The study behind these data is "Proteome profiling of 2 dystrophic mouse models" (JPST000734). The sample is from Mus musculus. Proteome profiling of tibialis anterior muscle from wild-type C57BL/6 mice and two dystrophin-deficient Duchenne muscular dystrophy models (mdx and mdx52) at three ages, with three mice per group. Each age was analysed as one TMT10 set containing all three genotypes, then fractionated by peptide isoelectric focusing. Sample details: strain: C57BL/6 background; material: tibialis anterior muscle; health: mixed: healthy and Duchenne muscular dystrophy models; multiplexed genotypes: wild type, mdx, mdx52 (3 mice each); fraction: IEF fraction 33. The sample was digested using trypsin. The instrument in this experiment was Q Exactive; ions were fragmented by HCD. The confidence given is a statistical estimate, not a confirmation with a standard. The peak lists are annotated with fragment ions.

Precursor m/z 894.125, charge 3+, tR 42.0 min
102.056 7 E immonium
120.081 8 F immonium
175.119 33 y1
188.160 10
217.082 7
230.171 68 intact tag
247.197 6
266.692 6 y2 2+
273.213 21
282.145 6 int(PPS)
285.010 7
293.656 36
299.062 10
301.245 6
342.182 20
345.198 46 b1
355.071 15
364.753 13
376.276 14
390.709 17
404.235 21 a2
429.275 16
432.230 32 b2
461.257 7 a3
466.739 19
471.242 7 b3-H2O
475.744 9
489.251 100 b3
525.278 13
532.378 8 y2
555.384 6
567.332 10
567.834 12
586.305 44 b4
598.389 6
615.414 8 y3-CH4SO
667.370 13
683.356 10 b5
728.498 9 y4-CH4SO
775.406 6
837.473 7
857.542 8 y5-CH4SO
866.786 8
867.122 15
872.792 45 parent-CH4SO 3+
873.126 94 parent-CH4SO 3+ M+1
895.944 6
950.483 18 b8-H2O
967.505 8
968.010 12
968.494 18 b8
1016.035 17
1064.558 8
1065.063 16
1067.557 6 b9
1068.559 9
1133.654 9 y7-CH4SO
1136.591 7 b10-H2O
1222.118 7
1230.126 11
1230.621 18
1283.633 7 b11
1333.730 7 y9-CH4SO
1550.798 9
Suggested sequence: (+229.16)-DSGPPPSTVSEAEFEEIM(+15.99)K(+229.16)R, very strong, 99%
Modified residues: a TMT 6/10/11-plex tag on the N-terminus, oxidation on M18 and a TMT 6/10/11-plex tag on K19; Backbone bonds with an ion: 10 of 19; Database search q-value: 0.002; Taxon: Mus musculus; Measured neutral mass: 2679.353 Da; Order taken from the database: P6-T8, S10-E11, A12-M18